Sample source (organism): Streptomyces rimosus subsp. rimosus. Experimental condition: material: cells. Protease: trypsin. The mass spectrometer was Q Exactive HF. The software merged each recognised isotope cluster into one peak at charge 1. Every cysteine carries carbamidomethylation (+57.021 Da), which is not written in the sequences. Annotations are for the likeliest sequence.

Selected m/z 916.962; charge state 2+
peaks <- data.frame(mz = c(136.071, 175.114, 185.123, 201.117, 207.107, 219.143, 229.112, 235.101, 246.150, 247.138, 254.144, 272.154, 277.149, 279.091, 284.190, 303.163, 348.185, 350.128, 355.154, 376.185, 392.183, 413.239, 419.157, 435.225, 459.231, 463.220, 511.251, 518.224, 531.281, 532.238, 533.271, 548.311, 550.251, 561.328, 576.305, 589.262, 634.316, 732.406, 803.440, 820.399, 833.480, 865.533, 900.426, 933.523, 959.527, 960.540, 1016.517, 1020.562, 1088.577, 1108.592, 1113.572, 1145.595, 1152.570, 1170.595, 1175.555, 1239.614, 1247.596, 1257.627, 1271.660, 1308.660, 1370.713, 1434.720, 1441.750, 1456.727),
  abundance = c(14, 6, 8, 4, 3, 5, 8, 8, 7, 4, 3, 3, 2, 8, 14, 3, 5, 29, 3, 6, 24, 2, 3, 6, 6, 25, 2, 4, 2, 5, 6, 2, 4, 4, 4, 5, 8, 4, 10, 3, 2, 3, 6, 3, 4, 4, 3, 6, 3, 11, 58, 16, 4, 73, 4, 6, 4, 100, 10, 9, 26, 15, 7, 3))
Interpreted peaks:
b3 392.183
a4 435.225
y8++ 459.231
b4 463.220
y5 533.271
a5 548.311
b5 576.305
y6 634.316
y7 820.399
y8-NH3 900.426
y9 1016.517
y10 1113.572
y11 1170.595
y12-H2O 1239.614
y12 1257.627
y13 1370.713
y14 1441.750
Top candidate: IDYALSGPVPWTSAEAR
P(correct): 0.99
Formula: C83H125N21O26; Bond coverage: 10 of 16; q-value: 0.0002; Measured neutral mass: 1831.909 Da; Order not shown by the fragments: I1-Y3, S13-R17